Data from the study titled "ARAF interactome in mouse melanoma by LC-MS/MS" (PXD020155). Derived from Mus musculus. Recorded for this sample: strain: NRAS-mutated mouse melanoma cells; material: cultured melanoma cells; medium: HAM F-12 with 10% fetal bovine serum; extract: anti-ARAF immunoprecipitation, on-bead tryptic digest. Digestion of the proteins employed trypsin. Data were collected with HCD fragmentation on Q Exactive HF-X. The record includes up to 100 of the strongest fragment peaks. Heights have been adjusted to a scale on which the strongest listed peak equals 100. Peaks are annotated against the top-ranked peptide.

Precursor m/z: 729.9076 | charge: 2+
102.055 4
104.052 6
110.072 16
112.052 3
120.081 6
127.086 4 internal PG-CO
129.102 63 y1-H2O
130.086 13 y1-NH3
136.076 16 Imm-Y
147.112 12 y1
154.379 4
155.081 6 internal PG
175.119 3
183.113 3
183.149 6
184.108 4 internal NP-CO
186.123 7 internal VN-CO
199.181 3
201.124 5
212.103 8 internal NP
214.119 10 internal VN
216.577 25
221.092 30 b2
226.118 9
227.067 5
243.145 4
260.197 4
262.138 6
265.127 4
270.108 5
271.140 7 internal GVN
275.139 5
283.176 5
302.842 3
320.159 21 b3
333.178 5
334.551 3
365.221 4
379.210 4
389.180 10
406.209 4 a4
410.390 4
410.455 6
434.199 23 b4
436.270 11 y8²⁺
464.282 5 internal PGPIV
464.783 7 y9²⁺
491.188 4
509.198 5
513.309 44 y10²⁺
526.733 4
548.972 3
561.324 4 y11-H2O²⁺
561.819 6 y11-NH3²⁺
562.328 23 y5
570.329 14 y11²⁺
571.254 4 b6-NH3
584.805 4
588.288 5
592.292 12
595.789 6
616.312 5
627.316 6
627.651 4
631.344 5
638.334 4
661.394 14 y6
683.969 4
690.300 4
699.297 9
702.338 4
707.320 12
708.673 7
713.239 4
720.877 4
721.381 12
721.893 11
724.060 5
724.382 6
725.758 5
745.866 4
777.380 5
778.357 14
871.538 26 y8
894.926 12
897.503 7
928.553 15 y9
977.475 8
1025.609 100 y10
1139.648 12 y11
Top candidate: YGVNPGPIVGTTRK
Estimated confidence: almost certain
Modifications: none
Elemental formula: C65H107N19O19
Error: +1.1 ppm
Explained intensity: 58%
Backbone bonds with an ion: 8 of 13
Species: Mus musculus
Precursor neutral mass: 1457.801 Da